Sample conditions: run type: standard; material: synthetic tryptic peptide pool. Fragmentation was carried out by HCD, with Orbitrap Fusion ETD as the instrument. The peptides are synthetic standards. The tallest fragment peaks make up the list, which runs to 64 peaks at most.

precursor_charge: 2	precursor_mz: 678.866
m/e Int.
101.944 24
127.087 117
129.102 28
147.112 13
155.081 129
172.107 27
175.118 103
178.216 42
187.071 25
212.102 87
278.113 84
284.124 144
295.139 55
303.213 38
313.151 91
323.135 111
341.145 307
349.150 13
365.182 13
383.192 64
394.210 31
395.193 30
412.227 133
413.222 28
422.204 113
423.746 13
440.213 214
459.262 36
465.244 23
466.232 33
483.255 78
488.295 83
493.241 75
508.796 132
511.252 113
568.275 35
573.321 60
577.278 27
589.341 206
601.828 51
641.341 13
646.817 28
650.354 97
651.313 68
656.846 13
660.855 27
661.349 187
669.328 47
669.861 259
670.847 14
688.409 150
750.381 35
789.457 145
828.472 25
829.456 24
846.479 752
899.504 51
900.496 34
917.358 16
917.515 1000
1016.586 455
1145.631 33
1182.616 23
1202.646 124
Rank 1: GPGEVAGTVTGQKR (99%)
Chemical formula: C56H97N19O20
Cleavages seen: 12 of 13
Precursor neutral mass: 1355.717 Da
Order not shown by the fragments: G11-Q12
Identified fragments: y1 175.118, y2 303.213, y4 488.295, y5 589.341, y6 688.409, y7 789.457, y8 846.479, y8 2+ 423.746, y9 917.515, y9 2+ 459.262, y10 1016.586, y10 2+ 508.796, y11 1145.631, y11 2+ 573.321, y12 1202.646, y12 2+ 601.828, y13 2+ 650.354, b2 155.081, b3 212.102, b4 341.145, b5 440.213, b6 511.252, b7 568.275, b13 1182.616, y8-H2O 828.472, y8-NH3 829.456, y9-H2O 899.504, y9-NH3 900.496, b4-H2O 323.135, b5-H2O 422.204, b6-H2O 493.241, b8-H2O 651.313, b9-H2O 750.381, a2 127.087, a4 313.151, a6 483.255, precursor-H2O 2+ 669.861, internal GE 187.071, internal PGE 284.124, internal PGEV 383.192